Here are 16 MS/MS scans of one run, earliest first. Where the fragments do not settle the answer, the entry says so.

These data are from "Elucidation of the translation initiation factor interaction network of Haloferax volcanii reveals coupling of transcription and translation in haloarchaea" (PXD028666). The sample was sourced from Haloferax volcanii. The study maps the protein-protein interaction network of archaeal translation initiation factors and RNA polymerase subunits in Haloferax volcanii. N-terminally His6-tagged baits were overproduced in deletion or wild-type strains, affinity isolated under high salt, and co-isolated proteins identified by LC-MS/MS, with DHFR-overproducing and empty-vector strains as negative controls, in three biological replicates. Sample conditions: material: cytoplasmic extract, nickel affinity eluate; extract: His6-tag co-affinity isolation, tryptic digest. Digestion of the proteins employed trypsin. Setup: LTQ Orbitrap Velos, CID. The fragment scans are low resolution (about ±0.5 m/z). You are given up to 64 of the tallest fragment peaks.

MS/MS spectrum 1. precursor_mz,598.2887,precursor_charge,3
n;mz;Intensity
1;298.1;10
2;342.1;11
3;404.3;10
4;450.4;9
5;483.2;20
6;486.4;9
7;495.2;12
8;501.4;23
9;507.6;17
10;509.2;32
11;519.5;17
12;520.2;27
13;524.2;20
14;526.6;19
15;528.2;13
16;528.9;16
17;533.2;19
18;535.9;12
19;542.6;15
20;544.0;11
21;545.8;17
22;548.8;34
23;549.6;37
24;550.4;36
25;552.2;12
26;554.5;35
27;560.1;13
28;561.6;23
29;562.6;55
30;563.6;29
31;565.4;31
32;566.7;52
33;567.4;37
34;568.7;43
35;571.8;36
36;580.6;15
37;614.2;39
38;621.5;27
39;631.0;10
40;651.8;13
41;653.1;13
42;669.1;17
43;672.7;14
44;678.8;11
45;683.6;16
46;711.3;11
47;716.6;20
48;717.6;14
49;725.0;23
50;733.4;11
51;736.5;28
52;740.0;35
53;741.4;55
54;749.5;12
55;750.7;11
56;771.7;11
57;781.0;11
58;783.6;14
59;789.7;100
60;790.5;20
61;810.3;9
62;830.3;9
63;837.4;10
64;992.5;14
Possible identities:
1) SKTSYPGHGHPGPEWR (65%)
Measured neutral mass: 1791.844 Da
Peak identities: y6 = 741.4; y10++ = 565.4; y11++ = 614.2; y14++ = 789.7; b4 = 404.3

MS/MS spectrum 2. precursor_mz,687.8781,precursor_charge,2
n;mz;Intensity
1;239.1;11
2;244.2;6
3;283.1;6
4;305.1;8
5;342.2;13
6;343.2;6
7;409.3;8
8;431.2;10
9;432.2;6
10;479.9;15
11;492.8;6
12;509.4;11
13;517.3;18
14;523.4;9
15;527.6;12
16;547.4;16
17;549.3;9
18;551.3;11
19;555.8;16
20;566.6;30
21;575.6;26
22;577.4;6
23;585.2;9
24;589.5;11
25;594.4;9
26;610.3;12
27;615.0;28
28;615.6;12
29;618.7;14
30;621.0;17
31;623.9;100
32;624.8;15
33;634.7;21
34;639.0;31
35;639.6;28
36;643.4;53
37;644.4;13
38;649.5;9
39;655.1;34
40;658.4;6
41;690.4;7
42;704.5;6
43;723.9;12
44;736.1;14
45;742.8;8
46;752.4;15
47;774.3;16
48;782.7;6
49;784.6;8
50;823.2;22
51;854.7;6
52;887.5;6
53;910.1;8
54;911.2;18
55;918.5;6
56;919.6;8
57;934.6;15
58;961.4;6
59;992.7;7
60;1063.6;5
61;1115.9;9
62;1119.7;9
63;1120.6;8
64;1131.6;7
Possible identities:
1) VRSIFERENPK (80%)
Measured neutral mass: 1373.742 Da
Peak identities: y2 = 244.2; y5 = 643.4; y7 = 919.6; y9 = 1119.7; b8++ = 509.4; b9 = 1131.6; b9++ = 566.6; b10++ = 615.0; b2-NH3 = 239.1; a6 = 704.5; y5 M+1 = 644.4; y9 M+1 = 1120.6

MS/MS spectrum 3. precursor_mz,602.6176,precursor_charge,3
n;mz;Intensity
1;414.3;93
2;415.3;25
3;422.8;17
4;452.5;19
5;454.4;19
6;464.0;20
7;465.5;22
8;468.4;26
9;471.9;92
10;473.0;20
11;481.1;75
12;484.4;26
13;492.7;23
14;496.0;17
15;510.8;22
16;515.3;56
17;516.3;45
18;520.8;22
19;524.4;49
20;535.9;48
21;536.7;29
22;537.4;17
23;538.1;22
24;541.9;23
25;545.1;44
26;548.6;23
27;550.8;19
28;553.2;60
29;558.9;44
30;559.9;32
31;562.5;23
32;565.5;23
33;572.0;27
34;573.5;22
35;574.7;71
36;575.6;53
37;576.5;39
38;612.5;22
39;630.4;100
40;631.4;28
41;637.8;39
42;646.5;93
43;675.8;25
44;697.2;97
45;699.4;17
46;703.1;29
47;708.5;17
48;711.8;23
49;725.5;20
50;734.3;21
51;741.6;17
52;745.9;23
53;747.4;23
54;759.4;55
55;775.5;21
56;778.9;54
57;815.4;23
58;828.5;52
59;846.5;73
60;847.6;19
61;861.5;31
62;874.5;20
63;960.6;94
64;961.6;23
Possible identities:
1) AGDRPNYSVSEDTPAAR (85%)
Precursor error: -1.7 ppm
Matched intensity: 38%
Cleavages seen: 6 of 16
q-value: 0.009
Measured neutral mass: 1804.831 Da
Peak identities: y4 = 414.3; y5 = 515.3; y6 = 630.4; y7 = 759.4; y8 = 846.5; b8 = 861.5; b9 = 960.6; b9++ = 481.1; b10++ = 524.4; b12++ = 646.5; b13++ = 697.2; y4 M+1 = 415.3; y6 M+1 = 631.4; y8 M+1 = 847.6; b9 M+1 = 961.6

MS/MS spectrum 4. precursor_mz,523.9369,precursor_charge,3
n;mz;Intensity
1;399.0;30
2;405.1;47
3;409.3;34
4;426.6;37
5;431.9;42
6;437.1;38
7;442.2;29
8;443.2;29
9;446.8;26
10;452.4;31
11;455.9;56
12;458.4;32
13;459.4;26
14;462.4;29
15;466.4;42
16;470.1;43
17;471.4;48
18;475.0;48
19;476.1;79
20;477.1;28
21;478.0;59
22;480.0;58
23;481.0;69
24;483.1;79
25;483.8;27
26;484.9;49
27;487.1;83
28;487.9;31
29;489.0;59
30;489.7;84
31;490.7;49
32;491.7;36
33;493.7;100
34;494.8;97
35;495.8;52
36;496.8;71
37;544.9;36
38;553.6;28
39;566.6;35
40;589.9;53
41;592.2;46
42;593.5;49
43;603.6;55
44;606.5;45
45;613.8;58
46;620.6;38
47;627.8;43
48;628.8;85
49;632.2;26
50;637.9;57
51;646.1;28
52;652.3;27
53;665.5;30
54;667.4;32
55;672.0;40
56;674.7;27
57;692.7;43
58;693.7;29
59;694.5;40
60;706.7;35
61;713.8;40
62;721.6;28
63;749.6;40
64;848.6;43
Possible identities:
1) ANKAVTHELMWNR (85%)
Precursor error: +0.4 ppm
Matched intensity: 10%
Cleavages seen: 4 of 12
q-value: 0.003
Measured neutral mass: 1568.789 Da
Peak identities: y4 = 606.5; y9++ = 593.5; y10++ = 628.8; y11+++ = 462.4; b9++ = 483.1

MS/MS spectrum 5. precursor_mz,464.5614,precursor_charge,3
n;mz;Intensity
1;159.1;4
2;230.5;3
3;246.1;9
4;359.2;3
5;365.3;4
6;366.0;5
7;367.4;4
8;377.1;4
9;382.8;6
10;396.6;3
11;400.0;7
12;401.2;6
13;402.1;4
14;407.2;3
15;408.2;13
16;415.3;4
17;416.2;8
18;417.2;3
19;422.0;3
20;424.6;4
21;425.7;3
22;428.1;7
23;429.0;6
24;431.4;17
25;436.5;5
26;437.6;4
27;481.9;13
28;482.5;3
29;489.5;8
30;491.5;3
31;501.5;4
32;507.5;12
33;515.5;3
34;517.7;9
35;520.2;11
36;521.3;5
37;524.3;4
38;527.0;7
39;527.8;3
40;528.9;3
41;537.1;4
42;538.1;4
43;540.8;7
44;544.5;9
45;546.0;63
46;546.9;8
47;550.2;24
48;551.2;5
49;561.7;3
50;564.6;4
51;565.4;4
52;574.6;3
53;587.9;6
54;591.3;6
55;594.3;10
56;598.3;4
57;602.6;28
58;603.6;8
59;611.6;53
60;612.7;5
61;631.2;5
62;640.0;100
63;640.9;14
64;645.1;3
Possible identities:
1) LGMGAGWKESEAR (70%)
Measured neutral mass: 1390.662 Da
Peak identities: y2 = 246.1; y5 = 591.3; y8++ = 481.9; y9++ = 517.7; y10++ = 546.0; y11++ = 611.6; y11+++ = 408.2; y12++ = 640.0; b4 = 359.2; imm W = 159.1

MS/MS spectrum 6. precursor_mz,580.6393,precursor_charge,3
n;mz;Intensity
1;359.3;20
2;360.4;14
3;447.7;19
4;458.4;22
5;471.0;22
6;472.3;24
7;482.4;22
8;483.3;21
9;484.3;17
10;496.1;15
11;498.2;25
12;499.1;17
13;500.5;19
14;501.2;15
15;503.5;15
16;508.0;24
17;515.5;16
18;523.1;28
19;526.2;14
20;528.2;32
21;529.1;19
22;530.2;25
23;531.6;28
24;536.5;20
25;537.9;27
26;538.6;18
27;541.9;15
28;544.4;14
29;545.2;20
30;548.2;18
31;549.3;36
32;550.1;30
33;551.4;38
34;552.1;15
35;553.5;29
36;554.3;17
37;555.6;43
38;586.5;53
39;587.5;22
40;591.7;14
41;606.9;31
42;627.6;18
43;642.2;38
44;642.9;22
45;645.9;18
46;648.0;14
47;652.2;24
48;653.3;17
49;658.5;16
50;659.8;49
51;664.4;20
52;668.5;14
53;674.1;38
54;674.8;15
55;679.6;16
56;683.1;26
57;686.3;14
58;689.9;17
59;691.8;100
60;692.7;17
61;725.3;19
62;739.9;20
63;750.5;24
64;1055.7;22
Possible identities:
1) LRQLEDANDVQVPSR (40%)
Measured neutral mass: 1738.896 Da
Peak identities: y3 = 359.3; y5 = 586.5; b8++ = 471.0; b9++ = 528.2; b11++ = 642.2; b12++ = 691.8; b13++ = 739.9; y5 M+1 = 587.5

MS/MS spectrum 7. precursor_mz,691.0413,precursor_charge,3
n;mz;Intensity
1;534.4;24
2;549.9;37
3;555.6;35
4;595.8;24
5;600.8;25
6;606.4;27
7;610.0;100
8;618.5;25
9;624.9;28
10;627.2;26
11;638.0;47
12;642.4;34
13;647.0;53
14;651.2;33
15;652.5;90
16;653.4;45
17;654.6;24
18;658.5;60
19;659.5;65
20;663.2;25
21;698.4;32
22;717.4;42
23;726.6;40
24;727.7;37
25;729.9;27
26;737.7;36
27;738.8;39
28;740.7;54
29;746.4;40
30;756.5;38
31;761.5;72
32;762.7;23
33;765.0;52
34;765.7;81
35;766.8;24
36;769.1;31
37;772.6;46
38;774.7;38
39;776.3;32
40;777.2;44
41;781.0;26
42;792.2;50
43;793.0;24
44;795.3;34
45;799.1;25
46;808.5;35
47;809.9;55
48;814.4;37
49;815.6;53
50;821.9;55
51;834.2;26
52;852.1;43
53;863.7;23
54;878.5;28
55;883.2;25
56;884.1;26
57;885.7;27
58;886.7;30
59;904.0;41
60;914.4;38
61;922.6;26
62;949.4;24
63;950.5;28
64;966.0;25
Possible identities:
1) DEGKIGHIGLTSHGNPGLIR (80%)
Measured neutral mass: 2070.102 Da
Peak identities: y7 = 726.6; y8 = 863.7; y9 = 950.5; y15++ = 765.0; y17++ = 885.7; y18++ = 914.4; b19++ = 949.4

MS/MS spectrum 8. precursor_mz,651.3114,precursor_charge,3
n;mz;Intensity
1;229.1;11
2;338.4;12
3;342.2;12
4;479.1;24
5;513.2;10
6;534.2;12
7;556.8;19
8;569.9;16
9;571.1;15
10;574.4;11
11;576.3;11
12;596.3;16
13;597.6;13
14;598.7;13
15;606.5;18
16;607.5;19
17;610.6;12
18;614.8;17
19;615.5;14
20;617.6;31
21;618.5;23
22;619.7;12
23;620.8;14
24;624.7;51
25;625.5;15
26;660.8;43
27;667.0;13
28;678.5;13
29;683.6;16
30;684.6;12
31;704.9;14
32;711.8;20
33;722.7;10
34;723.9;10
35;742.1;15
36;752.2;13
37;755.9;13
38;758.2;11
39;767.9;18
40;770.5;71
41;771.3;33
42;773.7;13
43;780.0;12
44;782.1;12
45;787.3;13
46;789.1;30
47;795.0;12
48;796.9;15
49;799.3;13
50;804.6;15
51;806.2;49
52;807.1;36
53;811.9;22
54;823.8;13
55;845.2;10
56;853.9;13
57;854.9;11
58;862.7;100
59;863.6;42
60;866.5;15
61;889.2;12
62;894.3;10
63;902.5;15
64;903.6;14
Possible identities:
1) VELAGYEDDEGGARAMLR (90%)
Precursor error: +0.9 ppm
Matched intensity: 24%
Cleavages seen: 5 of 17
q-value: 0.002
Measured neutral mass: 1950.912 Da
Peak identities: y12++ = 660.8; y13++ = 742.1; y14++ = 770.5; y15++ = 806.2; y16++ = 862.7; b2 = 229.1; b3 = 342.2

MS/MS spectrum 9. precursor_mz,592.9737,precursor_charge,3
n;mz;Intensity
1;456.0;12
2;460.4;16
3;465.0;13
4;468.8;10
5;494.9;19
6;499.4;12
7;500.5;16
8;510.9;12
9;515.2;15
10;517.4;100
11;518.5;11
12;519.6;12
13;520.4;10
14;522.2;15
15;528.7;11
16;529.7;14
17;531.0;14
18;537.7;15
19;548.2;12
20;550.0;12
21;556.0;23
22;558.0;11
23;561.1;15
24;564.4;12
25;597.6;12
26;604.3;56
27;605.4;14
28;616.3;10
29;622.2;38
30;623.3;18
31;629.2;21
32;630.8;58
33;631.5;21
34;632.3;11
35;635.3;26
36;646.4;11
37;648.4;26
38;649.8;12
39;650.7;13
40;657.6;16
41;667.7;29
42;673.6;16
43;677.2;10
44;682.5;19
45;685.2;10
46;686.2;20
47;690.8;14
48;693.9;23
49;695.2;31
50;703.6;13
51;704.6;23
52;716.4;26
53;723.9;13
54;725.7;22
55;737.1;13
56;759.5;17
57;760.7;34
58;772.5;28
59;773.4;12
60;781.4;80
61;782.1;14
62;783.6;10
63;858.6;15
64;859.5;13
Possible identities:
1) NTSASTLAAEAGVSGATIR (90%)
Precursor error: -1.2 ppm
Matched intensity: 32%
Cleavages seen: 7 of 18
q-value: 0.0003
Measured neutral mass: 1775.899 Da
Peak identities: y4 = 460.4; y5 = 517.4; y6 = 604.3; y7 = 703.6; y8 = 760.7; y17++ = 781.4; b14++ = 630.8; b16++ = 695.2; y5 M+1 = 518.5; y6 M+1 = 605.4

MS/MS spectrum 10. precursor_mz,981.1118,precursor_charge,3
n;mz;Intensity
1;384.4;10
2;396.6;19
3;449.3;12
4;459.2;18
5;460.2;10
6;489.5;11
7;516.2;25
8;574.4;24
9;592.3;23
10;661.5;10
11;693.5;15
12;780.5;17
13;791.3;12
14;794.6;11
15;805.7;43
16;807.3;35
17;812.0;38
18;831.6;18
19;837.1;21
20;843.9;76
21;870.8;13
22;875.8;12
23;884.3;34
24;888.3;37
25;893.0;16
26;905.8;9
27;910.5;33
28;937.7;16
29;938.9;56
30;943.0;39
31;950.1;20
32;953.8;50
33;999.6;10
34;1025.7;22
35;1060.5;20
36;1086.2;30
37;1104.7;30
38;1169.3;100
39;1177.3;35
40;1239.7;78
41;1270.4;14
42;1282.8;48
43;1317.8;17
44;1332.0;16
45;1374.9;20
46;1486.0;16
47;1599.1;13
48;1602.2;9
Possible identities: no peptide assigned
Measured neutral mass: 2940.314 Da

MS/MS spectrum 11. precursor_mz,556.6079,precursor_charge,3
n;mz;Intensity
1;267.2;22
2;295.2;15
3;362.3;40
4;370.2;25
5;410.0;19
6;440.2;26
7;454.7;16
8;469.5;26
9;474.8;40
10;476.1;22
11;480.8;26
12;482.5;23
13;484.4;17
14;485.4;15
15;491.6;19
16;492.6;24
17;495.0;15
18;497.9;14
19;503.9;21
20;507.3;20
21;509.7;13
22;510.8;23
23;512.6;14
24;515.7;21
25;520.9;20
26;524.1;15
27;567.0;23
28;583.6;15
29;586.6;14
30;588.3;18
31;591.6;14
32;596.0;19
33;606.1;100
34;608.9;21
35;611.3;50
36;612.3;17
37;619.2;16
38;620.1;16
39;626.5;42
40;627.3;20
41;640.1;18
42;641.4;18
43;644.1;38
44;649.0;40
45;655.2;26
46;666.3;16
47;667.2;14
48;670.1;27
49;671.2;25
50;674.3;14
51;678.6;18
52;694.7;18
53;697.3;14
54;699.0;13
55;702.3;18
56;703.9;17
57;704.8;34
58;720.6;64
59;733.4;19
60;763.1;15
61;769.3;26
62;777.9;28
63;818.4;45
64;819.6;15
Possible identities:
1) LDTQINEDIWAHGR (70%)
Measured neutral mass: 1666.802 Da
Peak identities: y4 = 440.2; y5 = 626.5; y8++ = 492.6; y10++ = 606.1; y11++ = 670.1; y12++ = 720.6; y13++ = 777.9; y5 M+1 = 627.3

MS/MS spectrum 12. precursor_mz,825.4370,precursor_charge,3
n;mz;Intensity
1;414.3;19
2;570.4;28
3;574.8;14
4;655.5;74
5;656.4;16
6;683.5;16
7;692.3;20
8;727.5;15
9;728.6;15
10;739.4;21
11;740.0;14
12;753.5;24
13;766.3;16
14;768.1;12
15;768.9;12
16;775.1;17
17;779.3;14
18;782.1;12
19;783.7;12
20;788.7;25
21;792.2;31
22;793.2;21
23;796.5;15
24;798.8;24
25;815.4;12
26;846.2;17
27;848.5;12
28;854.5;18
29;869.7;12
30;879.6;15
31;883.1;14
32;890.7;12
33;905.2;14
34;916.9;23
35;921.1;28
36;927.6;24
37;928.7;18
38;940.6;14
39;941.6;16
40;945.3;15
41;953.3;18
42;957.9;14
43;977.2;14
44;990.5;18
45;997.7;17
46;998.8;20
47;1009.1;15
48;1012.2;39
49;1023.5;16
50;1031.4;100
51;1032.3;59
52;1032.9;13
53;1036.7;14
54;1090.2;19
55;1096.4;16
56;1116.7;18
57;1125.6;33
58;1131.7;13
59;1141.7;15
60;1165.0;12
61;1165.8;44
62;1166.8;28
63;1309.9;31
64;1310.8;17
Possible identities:
1) TGDRVVVVNGPAPADVDEIRPGLAG (90%)
Precursor error: -1.3 ppm
Matched intensity: 41%
Cleavages seen: 12 of 24
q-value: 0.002
Measured neutral mass: 2473.289 Da
Peak identities: y5 = 414.3; y6 = 570.4; y7 = 683.5; y9 = 927.6; y11 = 1141.7; y13 = 1309.9; y13++ = 655.5; y16++ = 768.1; y21++ = 1023.5; y24+++ = 792.2; b7 = 727.5; b9 = 940.6; b10 = 997.7; b12 = 1165.8; b19++ = 953.3; b20++ = 1031.4; b23++ = 1165.0; y15++ or b22+++ = 739.4; b12 M+1 = 1166.8; y13 M+1 = 1310.8

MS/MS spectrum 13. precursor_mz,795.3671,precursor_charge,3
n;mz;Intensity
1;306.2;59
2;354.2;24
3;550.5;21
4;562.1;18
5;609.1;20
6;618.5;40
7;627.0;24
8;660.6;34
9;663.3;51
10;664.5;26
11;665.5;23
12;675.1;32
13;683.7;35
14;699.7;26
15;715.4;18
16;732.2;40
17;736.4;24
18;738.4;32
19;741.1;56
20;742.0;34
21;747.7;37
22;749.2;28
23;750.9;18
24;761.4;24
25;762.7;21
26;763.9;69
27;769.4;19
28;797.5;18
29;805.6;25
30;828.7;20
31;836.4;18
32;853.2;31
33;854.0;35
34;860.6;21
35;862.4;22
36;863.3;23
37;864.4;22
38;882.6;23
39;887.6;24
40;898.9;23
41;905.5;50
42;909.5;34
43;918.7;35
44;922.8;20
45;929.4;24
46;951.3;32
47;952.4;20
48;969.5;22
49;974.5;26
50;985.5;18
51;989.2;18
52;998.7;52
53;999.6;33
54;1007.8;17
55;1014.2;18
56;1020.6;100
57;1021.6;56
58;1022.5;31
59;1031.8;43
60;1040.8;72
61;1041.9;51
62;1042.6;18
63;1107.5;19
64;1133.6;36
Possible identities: unknown
Measured neutral mass: 2383.079 Da

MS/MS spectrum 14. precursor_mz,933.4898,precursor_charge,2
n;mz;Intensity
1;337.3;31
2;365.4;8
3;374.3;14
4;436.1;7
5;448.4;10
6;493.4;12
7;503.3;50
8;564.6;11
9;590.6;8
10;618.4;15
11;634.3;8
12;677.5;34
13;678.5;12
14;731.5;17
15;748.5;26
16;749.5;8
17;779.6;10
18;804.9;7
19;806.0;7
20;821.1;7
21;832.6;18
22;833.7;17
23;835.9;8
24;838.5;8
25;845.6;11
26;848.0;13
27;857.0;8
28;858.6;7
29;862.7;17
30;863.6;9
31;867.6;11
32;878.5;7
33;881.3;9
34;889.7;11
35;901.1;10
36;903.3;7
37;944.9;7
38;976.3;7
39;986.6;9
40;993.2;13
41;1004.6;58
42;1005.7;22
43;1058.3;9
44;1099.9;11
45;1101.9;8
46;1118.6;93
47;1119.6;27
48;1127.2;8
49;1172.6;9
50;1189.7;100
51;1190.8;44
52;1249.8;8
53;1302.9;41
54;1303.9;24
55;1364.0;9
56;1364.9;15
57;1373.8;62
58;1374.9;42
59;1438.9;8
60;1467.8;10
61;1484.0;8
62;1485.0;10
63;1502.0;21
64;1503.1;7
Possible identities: no confident match
Measured neutral mass: 1864.965 Da

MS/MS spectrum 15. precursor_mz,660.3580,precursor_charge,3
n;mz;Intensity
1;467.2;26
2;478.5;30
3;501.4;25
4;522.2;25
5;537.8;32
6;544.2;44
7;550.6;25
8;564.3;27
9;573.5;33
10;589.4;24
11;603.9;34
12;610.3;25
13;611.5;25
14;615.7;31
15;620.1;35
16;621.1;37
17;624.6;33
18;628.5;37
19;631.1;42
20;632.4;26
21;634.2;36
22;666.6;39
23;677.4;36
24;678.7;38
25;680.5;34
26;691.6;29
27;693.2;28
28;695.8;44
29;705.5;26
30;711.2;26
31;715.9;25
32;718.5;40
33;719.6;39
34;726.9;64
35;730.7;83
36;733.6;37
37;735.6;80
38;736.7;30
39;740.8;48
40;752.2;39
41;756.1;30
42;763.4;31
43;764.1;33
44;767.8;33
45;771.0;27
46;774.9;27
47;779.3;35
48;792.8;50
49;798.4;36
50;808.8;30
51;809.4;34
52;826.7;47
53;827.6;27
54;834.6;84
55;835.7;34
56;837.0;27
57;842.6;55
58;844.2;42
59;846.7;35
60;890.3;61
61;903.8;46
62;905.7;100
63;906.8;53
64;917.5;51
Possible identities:
1) SIDDRVAGFLADAGILAFK (60%)
Measured neutral mass: 1978.052 Da
Peak identities: y4 = 478.5; y8 = 834.6; y9 = 905.7; y17++ = 890.3; b12++ = 631.1; b13++ = 666.6; b11++ or y5-H2O = 573.5; y8 M+1 = 835.7; y9 M+1 = 906.8

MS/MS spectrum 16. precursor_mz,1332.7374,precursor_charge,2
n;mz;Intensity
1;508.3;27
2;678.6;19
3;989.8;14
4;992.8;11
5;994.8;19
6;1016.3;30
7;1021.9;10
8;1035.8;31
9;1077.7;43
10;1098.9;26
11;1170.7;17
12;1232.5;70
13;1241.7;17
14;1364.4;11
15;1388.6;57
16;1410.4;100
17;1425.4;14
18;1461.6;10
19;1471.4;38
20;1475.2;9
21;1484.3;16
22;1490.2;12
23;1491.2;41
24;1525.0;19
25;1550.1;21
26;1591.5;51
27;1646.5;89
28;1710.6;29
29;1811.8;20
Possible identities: unidentified
Measured neutral mass: 2663.460 Da